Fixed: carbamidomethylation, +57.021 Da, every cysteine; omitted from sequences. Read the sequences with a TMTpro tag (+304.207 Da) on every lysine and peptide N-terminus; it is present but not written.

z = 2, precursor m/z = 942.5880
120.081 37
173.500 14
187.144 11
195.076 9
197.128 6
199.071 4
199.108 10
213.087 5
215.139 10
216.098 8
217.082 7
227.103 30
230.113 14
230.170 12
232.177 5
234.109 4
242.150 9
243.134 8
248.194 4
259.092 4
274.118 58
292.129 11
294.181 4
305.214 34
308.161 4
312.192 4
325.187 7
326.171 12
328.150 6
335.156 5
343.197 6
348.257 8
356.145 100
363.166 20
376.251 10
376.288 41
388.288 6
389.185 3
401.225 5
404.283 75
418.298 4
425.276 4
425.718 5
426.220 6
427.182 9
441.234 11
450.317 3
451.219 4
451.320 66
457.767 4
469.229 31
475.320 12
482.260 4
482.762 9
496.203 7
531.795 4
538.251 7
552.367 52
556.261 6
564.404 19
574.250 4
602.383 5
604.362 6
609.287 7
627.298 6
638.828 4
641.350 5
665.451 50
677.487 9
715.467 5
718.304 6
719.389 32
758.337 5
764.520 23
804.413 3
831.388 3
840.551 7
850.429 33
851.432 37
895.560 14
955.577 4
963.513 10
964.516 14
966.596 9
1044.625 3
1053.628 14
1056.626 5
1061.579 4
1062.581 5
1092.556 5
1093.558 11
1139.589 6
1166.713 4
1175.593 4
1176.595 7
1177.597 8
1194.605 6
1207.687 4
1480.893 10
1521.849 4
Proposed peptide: VPTLLTDYILK 99%
Chemical formula: C77[13C]14H152N14[15N]4O23
Precursor error: -0.8 ppm
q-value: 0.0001
Source protein: Fasciculation and elongation protein zeta-1 (Fez1, P97577)
Species: Rattus norvegicus
Measured neutral mass: 1883.161 Da
Order not fixed by the main ion series: P2-T3
Ions assigned:
mz,ion
451.320,y1
564.404,y2
677.487,y3
840.551,y4
955.577,y5
1056.626,y6
1480.893,y10
404.283,b1
602.383,b3
715.467,b4
1044.625,b7
1207.687,b8
376.288,a1
305.214,whole tag
Probably mixed in: AVEDMLETLQITQS (2+, m/z 941.49): y2 234.109, y3 335.156, b2 475.320, b3 604.362, b4 719.389, b5 850.429, b6 963.513, b7 1092.556

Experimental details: This sample is of Rattus norvegicus origin. Sample details: material: whole brain. Protein digestion was performed with trypsin. These are HCD spectra acquired on Orbitrap Fusion.